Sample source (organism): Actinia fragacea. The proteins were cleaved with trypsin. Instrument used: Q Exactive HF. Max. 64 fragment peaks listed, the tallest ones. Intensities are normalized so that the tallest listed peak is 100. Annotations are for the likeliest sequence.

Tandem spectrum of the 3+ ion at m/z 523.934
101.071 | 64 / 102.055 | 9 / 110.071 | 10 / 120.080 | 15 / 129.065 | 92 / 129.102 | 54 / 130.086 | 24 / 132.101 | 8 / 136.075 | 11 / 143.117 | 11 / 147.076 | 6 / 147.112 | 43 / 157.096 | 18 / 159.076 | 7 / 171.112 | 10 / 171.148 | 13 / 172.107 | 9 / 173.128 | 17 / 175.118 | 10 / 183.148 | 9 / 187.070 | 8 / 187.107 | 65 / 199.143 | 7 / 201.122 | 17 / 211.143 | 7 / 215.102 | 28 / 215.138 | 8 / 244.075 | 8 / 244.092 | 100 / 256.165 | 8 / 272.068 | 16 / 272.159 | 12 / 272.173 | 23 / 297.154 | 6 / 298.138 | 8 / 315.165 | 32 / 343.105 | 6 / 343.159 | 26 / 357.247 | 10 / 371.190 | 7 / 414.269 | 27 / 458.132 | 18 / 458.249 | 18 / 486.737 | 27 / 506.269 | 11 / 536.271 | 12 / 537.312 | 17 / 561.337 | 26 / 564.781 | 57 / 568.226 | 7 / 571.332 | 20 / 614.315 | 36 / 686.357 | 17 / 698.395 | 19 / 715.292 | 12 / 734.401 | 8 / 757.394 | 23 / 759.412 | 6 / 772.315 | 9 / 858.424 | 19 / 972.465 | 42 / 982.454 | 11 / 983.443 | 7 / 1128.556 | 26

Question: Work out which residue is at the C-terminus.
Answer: K = lysine.

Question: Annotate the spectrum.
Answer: 101.07 -> a2; 110.07 -> imm. H; 120.08 -> imm. F; 129.07 -> b2; 129.10 -> y1-H2O; 130.09 -> y1-NH3; 147.11 -> y1; 157.10 -> int VG; 159.08 -> int AD-CO; 171.15 -> int VV-CO; 183.15 -> int PI-CO; 187.07 -> int AD; 187.11 -> int DV-CO; 199.14 -> int VV; 211.14 -> int PI; 215.10 -> int DV; 244.09 -> b3; 256.17 -> int VVG; 315.17 -> a4; 343.16 -> b4; 357.25 -> y3; 371.19 -> int DVVG; 414.27 -> y4; 486.74 -> y8++; 536.27 -> y9++; 561.34 -> y5; 564.78 -> y10++; 614.32 -> y11++; 698.40 -> y6; 858.42 -> y7; 972.47 -> y8; 1128.56 -> y10

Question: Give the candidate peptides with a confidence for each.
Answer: GADVVGVNC(cam)HFGPIK (confident, 99%)

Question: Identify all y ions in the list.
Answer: y1, y3, y4, y5, y6, y7, y8, y9, y10 and y11.